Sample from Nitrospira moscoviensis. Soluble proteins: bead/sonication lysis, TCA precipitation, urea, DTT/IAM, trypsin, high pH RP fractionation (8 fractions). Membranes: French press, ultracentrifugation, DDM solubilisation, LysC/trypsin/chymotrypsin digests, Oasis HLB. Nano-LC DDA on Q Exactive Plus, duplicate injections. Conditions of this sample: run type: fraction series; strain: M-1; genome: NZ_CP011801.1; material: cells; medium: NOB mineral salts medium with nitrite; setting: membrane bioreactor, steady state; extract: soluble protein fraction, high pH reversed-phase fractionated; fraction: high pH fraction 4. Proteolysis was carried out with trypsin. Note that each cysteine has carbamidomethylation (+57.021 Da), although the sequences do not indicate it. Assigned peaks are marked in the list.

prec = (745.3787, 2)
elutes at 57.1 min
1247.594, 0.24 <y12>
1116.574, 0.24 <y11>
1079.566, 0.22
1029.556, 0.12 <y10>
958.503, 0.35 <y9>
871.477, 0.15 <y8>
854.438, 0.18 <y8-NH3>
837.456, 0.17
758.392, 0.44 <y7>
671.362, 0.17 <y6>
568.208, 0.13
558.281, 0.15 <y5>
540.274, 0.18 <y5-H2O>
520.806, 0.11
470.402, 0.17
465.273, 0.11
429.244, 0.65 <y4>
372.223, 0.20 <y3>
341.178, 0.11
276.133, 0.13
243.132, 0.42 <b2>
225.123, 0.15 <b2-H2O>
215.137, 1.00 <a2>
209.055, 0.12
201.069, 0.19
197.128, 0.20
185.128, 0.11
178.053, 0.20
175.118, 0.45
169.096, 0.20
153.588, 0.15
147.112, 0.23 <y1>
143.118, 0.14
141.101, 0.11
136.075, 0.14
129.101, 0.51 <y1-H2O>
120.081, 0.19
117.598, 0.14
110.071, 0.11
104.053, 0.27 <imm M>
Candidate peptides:
1. EIMSASLSLEGPQK [99%]
Modifications: none; Chemical formula: C63H108N16O23S; Theoretical neutral mass: 1488.7494 Da; Mass error: -4.4 ppm; Bond coverage: 11 of 13; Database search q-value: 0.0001; Protein match: Bifunctional chorismate mutase/prephenate dehydratase (pheA, A0A0K2G777); Position in protein: 78-91; Organism: Nitrospira moscoviensis